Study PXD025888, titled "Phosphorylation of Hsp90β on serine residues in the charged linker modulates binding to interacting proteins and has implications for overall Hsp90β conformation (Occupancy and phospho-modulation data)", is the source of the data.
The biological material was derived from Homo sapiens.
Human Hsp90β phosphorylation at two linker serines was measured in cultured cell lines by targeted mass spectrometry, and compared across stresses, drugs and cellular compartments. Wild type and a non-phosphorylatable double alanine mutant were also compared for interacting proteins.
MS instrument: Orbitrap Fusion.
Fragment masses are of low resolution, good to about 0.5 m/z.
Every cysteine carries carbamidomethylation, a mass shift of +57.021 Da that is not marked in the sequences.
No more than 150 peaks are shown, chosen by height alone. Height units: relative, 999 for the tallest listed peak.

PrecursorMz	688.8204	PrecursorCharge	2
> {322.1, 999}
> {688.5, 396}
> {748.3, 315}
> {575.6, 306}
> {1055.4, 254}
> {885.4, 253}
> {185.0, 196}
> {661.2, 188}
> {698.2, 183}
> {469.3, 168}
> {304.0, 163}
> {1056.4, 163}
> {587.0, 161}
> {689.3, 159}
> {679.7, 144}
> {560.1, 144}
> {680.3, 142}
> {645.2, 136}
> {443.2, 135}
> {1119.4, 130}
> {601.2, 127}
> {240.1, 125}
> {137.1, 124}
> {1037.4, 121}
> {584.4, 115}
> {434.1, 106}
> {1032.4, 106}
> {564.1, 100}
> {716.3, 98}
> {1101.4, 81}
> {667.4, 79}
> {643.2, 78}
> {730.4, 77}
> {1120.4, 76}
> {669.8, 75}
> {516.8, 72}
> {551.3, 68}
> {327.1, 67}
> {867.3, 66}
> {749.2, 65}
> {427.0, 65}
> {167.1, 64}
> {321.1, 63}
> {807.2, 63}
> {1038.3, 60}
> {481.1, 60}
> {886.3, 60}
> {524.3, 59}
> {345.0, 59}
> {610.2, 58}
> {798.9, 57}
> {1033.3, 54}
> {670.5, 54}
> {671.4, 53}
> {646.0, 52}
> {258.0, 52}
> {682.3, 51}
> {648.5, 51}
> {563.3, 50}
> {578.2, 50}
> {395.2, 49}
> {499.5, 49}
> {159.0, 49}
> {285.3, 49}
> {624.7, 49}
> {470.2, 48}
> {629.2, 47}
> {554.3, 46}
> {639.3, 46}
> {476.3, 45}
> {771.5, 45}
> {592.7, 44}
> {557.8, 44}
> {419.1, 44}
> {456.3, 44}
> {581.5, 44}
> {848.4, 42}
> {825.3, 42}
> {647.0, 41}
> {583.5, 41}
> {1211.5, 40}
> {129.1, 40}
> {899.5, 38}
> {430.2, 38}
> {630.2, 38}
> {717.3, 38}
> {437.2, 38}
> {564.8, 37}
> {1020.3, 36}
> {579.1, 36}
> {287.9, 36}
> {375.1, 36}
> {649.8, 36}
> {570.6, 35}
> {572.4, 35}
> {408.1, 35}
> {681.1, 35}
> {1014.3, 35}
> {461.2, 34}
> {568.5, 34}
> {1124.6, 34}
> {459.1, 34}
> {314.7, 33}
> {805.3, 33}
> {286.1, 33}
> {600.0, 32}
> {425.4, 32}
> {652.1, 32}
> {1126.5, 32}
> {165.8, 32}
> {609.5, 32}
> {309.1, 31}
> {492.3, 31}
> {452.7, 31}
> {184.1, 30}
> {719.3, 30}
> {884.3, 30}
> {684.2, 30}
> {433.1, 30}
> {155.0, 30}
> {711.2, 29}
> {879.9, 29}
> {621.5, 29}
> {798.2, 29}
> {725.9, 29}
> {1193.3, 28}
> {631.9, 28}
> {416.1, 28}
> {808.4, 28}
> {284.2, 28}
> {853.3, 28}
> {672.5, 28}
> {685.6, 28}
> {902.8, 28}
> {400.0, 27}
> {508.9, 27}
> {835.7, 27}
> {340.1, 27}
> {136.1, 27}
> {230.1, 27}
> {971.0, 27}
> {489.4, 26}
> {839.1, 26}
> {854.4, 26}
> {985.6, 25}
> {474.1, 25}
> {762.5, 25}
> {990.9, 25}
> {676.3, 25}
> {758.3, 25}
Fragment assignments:
185.0	y1
322.1	y2
437.2	y3
661.2	y5
748.3	y6
885.4	y7
443.2	y7 2+
1032.4	y8
1119.4	y9
560.1	y9 2+
159.0	b2
258.0	b3
492.3	b5
629.2	b6
716.3	b7
853.3	b8
1055.4	b10
304.0	y2-H2O
419.1	y3-H2O
867.3	y7-H2O
1101.4	y9-H2O
240.1	b3-H2O
327.1	b4-H2O
698.2	b7-H2O
1037.4	b10-H2O
230.1	a3
679.7	precursor-H2O 2+
717.3	b7 M+1
749.2	y6 M+1
886.3	y7 M+1
1033.3	y8 M+1
1038.3	b10-H2O M+1
1056.4	b10 M+1
1120.4	y9 M+1
Best match: GTVSFHSHSDHR(+10.01) [99%]
Explained intensity: 43%
Backbone bonds with an ion: 10 of 11
Taxon: Homo sapiens
Observed mass: 1375.626 Da